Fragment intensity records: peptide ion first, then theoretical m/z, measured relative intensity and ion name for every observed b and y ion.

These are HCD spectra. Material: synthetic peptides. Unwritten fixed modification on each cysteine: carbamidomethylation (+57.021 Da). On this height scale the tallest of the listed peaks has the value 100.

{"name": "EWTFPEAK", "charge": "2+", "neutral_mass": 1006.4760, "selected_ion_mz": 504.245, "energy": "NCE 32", "moz": [147.113, 218.150, 316.129, 347.193, 444.245, 591.314, 692.361], "h": [6, 29, 2, 5, 100, 23, 34], "label": ["y1", "y2", "b2", "y3", "y4", "y5", "y6"]}

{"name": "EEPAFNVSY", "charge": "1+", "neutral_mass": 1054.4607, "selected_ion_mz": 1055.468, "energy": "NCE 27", "moz": [182.081, 259.092, 269.113, 356.145, 368.182, 427.182, 482.225, 574.251, 629.293, 688.294, 787.362, 797.383, 874.394], "h": [1, 13, 9, 6, 3, 24, 6, 32, 10, 29, 56, 100, 11], "label": ["y1", "b2", "y2", "b3", "y3", "b4", "y4", "b5", "y5", "b6", "b7", "y7", "b8"]}

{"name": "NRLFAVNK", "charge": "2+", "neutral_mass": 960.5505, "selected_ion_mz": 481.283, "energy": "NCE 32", "moz": [147.113, 216.134, 261.156, 266.156, 271.151, 301.674, 360.224, 384.235, 431.261, 531.304, 578.330, 602.341, 691.414, 701.409, 815.452], "h": [31, 2, 47, 1, 8, 2, 7, 8, 6, 23, 4, 100, 4, 88, 39], "label": ["y1", "y4^2", "y2", "b4^2", "b2", "b5^2", "y3", "b3", "y4", "b4", "y5", "b5", "y6", "b6", "b7"]}

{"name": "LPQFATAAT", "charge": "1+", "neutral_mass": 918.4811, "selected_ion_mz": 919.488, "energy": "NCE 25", "moz": [211.144, 339.203, 363.187, 434.225, 486.271, 557.308, 581.293, 658.356, 709.352, 729.393, 800.430, 806.404], "h": [6, 24, 2, 3, 47, 93, 9, 54, 8, 86, 100, 22], "label": ["b2", "b3", "y4", "y5", "b4", "b5", "y6", "b6", "y7", "b7", "b8", "y8"]}